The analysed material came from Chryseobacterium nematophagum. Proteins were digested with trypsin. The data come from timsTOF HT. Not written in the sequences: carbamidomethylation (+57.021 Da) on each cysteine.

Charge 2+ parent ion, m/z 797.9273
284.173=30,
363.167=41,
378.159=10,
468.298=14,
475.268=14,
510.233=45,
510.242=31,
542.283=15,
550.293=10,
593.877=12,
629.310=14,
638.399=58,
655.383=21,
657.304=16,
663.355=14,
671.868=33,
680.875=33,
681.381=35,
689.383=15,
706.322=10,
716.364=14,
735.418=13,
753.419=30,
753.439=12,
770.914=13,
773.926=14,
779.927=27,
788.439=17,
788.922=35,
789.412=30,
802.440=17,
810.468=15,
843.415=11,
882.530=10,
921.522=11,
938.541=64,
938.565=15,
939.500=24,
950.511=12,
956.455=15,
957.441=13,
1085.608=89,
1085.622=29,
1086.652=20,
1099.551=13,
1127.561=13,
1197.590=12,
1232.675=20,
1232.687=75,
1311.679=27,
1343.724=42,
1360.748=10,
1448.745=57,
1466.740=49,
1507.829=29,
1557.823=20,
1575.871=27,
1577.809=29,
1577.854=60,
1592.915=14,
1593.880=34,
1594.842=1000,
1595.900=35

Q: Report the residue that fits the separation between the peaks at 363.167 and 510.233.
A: The gap equals 147.066 and corresponds to phenylalanine (F), which has a residue mass of 147.068.

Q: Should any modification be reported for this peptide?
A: No, none.

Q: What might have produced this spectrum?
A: SFQFFGKDGLALHK [99%]

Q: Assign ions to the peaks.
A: [(284.173, "y2"), (468.298, "y4"), (638.399, "y6"), (753.419, "y7"), (938.541, "y9"), (1085.608, "y10"), (1232.675, "y11"), (1360.748, "y12"), (680.875, "y12++"), (1507.829, "y13"), (363.167, "b3"), (510.233, "b4"), (657.304, "b5"), (957.441, "b8"), (1127.561, "b10"), (1311.679, "b12"), (1448.745, "b13"), (735.418, "y7-H2O"), (921.522, "y9-NH3"), (1343.724, "y12-NH3"), (671.868, "y12-H2O++"), (716.364, "b13-NH3++"), (629.310, "a5"), (788.922, "prec-H2O++"), (789.412, "prec-NH3++"), (1594.842, "prec"), (681.381, "y12++ 13C")]

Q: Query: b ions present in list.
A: b3, b4, b5, b8, b10, b12 and b13.

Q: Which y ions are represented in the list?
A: y2, y4, y6, y7, y9, y10, y11, y12 and y13.